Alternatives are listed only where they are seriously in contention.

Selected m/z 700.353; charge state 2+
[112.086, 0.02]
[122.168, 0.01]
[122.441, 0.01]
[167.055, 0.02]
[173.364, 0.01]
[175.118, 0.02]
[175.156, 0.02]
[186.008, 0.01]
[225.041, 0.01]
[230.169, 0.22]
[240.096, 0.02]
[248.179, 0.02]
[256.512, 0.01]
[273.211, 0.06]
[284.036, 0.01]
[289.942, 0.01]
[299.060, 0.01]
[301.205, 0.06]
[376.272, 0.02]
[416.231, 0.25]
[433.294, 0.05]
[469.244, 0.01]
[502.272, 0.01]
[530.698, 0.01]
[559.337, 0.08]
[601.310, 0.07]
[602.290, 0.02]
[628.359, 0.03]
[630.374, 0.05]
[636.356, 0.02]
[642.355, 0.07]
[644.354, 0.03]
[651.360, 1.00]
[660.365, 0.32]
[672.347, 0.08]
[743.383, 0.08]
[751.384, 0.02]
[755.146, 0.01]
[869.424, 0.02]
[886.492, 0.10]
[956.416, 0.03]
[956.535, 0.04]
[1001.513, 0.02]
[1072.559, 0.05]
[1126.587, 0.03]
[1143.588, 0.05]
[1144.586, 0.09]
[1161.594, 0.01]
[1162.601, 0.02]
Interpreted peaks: {"230.169": "whole tag", "273.211": "a_1+", "301.205": "b_1+", "376.272": "y_1+", "416.231": "b_2+", "433.294": "y_2+", "559.337": "y_4-H3PO4+", "601.310": "b_4+", "630.374": "y_5-H3PO4+", "644.354": "a_5+", "651.360": "precursor-H3PO4++", "672.347": "b_5+", "743.383": "b_6+", "869.424": "b_8-H3PO4+", "886.492": "y_8-H3PO4+", "1001.513": "y_9-H3PO4+"}
Proposed peptides: {"(tmt)-ADGQAAGS(ph)GK(tmt)": "99%"}
Elemental formula: C49[13C]8H97N14[15N]2O22P
Bond coverage: 7 of 9
Neutral mass: 1398.691 Da
Order taken from the database: G3-Q4, G7-S8

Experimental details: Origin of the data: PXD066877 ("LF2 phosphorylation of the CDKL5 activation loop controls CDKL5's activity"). The sample is from Chlamydomonas reinhardtii. Conditions of this sample: method: TMT 6-plex, Q Exactive Plus. The sample was digested using trypsin. Fragmented using HCD.